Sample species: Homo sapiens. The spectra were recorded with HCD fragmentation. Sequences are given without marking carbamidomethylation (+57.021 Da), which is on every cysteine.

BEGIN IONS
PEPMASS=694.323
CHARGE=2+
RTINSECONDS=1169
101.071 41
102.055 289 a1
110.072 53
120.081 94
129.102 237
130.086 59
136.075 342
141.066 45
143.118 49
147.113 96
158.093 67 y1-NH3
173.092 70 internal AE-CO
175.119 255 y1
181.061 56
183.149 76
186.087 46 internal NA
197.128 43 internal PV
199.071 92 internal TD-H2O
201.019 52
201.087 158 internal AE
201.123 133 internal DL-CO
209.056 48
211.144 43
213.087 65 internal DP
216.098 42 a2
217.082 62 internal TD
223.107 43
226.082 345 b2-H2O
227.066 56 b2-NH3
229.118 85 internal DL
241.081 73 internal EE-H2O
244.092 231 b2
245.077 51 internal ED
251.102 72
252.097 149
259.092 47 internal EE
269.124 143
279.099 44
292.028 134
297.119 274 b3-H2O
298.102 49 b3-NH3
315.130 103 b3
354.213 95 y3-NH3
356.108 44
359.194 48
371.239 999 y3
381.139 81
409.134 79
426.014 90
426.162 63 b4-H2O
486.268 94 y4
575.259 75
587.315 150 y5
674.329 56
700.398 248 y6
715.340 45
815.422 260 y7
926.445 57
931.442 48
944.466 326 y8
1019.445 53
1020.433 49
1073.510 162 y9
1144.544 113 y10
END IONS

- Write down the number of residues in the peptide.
  12 residues in total.

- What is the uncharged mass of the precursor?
  1386.631 Da, the result of (m/z minus 1.00728) times 2.

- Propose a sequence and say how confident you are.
  - ENAEEDLTDPVR [0.99]

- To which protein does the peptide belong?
  Spectrin alpha chain, non-erythrocytic 1 (SPTAN1, Q13813), residues 2108 to 2119.

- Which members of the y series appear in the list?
  y1, y3, y4, y5, y6, y7, y8, y9 and y10.

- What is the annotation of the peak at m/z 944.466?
  Peak at m/z 944.466, assigned y8: the last 8 residues (EDLTDPVR), charge 1+.